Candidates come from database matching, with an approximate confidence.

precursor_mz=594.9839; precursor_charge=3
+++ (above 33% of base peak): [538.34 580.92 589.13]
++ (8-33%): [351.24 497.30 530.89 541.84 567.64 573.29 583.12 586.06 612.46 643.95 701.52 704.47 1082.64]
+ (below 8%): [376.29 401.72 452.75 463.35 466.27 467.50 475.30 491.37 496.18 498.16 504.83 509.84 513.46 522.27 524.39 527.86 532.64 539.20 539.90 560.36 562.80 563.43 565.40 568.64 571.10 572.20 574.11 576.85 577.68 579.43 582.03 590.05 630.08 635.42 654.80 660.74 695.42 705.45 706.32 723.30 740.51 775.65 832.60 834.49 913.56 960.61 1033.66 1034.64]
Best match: [TMT6plex]-M[Oxidation]NTLEM[Oxidation]TPEVK[TMT6plex], probability 99%
Monoisotopic mass: 1781.9309 Da
Backbone bonds with an ion: 4 of 10
From protein: Heme oxygenase 1 (Hmox1, P14901)
Species: Mus musculus
Stretches of unproven order: M1-E5, M6-T7, P8-E9
Fragment matches:
376.29  y1
701.52  y4
351.24  y4²⁺
834.49  b5
1082.64  b7
541.84  b7²⁺
654.80  b9²⁺
530.89  y7-H2O²⁺
463.35  a2
589.13  prec-H2O³⁺

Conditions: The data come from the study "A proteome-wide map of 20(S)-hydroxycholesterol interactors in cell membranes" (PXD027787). The material is from Mus musculus. A biotinylated, photoreactive chemoproteomics probe mimicking the osteogenic oxysterol 20(S)-hydroxycholesterol was used to map its protein interactors in membranes of living mouse fibroblasts. Probe pulldowns with competition by 20(S)-hydroxycholesterol and related sterols were quantified by TMT multiplexing or label-free analysis. Recorded for this sample: strain: NIH3T3; material: cell lysate; extract: biotinylated 20(S)-hydroxycholesterol probe pulldown; method: TMT10plex labelling, real-time search. Digested with trypsin. The technique used to fragment the peptides was CID. Low-resolution MS/MS; allow 0.5 m/z on fragment masses.